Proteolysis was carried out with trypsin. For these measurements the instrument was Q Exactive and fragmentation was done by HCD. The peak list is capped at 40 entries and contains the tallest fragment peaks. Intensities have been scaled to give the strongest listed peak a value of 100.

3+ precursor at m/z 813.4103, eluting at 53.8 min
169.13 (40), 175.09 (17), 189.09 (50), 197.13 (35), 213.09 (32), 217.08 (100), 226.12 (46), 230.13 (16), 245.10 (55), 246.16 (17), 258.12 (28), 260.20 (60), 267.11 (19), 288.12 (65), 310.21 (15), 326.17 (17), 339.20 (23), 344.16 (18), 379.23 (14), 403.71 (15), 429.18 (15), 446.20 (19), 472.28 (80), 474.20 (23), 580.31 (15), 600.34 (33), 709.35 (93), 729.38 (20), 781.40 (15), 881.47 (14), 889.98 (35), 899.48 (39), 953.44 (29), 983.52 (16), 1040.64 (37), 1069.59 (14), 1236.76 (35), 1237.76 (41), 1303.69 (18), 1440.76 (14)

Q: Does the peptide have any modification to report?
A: None to report.

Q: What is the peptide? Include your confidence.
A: SEAWWPQLHSFAVGLEGAPDLK, very high

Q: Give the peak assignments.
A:
a2+: 189.09
internal PD: 213.09
b2+: 217.08
internal PQ: 226.12
internal AW-CO: 230.13
internal AW: 258.12
y2+: 260.20
b3+: 288.12
internal PDL: 326.17
internal PQL: 339.20
a4+: 446.20
y4+: 472.28
b4+: 474.20
y6+: 600.34
y7+: 729.38
y9-H2O+: 881.47
y17++: 889.98
y9+: 899.48
y11+: 1069.59
y13+: 1303.69
y14+: 1440.76
Further peaks fit a co-eluting peptide: HEVTLEPM(ox)VFPVPVISISVTPK, charge 3, m/z 812.45; its peaks: b2+ 267.11, b5+ 580.31, b6+ 709.35, b8+ 953.44, y10+ 1040.64, y12+ 1236.76